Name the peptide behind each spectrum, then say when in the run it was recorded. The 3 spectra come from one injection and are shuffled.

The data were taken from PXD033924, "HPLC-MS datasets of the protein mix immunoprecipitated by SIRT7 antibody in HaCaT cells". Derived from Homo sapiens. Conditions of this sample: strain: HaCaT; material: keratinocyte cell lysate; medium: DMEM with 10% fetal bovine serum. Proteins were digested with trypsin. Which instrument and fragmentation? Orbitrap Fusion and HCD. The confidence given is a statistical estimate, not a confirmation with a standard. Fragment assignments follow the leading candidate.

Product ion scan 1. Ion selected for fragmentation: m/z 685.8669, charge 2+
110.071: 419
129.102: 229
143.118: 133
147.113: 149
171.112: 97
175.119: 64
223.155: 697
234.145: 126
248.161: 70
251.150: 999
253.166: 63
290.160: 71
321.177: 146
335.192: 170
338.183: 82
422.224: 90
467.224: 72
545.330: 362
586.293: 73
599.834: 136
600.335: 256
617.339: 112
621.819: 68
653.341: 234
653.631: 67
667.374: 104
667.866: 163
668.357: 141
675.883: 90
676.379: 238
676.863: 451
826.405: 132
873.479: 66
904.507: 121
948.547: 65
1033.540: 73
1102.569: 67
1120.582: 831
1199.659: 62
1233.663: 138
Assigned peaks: 147.113: y1 +K; 248.161: y2 +T; 335.192: y3 +S; 545.330: y5 +PL; 904.507: y9; 1120.582: y11 +SE; 1233.663: y12 +L; 617.339: y12^2; 251.150: b2 +HL; 338.183: b3 +S; 467.224: b4 +E; 826.405: b8; 129.102: y1-H2O; 1102.569: y11-H2O; 223.155: a2; 676.863: prec-H2O^2; 110.071: H immonium
Proposed peptide: HLSESSGKPLSTK (prob. 0.99)
Eluted at 11.1 min

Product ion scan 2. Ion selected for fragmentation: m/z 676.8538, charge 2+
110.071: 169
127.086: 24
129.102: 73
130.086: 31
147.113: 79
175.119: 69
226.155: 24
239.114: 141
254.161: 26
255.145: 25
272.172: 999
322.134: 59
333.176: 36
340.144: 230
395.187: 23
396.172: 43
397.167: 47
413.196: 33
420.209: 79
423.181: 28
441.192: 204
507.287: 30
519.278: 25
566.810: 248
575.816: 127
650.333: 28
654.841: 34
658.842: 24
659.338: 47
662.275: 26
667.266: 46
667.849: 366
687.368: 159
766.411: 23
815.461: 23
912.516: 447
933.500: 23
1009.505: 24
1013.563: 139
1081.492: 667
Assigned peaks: 147.113: y1 +K; 333.176: y3 +GE; 420.209: y4 +S; 519.278: y5 +V; 687.368: y7 +PA; 815.461: y8 +K; 912.516: y9 +P; 1013.563: y10 +T; 507.287: y10^2; 575.816: y11^2 +H; 340.144: b3 +AMH; 441.192: b4 +T; 933.500: b9; 129.102: y1-H2O; 130.086: y1-NH3; 566.810: y11-H2O^2; 322.134: b3-H2O; 423.181: b4-H2O; 413.196: a4; 667.849: prec-H2O^2; 226.155: int PK; 239.114: int HT; 110.071: H immonium
Proposed peptide: AMHTPKPAVSGEK (prob. 0.99)
Eluted at 11.4 min

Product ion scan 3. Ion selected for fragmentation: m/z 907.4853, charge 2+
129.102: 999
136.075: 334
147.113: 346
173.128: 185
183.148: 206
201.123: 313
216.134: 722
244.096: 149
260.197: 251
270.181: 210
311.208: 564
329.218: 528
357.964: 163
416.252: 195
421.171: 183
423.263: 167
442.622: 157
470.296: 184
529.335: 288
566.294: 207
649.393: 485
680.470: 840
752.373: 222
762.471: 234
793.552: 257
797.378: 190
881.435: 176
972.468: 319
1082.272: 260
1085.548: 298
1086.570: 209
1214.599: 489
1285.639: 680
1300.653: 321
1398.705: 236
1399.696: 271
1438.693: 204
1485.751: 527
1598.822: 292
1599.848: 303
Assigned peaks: 147.113: y1 +K; 260.197: y2 +I; 423.263: y3 +Y; 972.468: y7; 1085.548: y8 +I; 1214.599: y9 +E; 1285.639: y10 +A; 1398.705: y11 +L; 1485.751: y12 +S; 1598.822: y13 +L; 216.134: b2 +SK; 329.218: b3 +L; 416.252: b4 +S; 529.335: b5 +L; 129.102: y1-H2O; 311.208: b3-H2O; 173.128: int LS-CO; 201.123: int LS; 421.171: int YEQ; 136.075: Y immonium; 1399.696: y11 13C
Proposed peptide: SKLSLAEIYEQEYIK (prob. 0.99)
Eluted at 71.5 min